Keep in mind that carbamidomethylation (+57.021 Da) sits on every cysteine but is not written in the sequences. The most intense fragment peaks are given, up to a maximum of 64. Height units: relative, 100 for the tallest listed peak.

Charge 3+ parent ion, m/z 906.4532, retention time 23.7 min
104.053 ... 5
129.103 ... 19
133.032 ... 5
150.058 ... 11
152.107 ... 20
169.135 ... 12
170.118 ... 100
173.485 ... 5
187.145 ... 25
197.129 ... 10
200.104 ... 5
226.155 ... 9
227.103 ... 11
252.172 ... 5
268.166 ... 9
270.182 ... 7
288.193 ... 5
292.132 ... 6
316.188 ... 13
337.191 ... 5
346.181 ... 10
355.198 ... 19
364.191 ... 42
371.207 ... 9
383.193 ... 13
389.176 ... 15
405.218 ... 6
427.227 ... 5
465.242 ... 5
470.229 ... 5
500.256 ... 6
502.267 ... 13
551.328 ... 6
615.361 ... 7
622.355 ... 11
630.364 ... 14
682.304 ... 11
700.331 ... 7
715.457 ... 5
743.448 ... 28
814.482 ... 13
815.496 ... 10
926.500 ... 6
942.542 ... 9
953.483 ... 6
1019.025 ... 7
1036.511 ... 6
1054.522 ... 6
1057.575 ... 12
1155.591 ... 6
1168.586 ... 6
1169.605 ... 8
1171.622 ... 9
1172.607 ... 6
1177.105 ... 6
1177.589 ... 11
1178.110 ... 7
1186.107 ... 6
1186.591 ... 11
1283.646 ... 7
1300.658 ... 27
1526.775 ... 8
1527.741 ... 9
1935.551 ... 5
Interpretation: KPYQLIAQDNEPEKPVADSETK(hib)M, 90%
Elemental formula: C118H189N29O42S
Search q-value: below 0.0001
Taxon: Mus musculus
Stretches of unproven order: K1-P2, Y3-L5, P12-E13, K14-D18, S19-E20
Explained peaks:
364.19 y2
743.45 b6
1300.66 b11
355.20 int. PEK
630.36 b5
502.27 int. PYQL
814.48 b7
383.19 int. PVAD
1057.58 b9
150.06 y1
622.36 int. PEKPVA
1177.59 b21 2+
346.18 y2-H2O
226.16 b2
942.54 b8
1171.62 b10
371.21 b3-H2O
268.17 int. PVA
1526.78 b13
1019.03 b18 2+
1283.65 b11-NH3
700.33 y12-H2O 2+
1168.59 b21-H2O 2+
500.26 b4-NH3
405.22 int. YQL
465.24 y3
337.19 int. PEK-H2O
715.46 a6
470.23 int. PVADS
104.05 imm M

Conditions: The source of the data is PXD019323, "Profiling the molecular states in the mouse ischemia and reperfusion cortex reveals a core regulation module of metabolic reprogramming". Species of origin: Mus musculus. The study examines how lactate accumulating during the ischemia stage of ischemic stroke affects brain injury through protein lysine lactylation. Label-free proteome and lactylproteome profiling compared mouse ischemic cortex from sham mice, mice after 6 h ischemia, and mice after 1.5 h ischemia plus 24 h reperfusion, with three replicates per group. The proteins were cleaved with trypsin. MS instrument: Q Exactive Plus | fragmentation: HCD.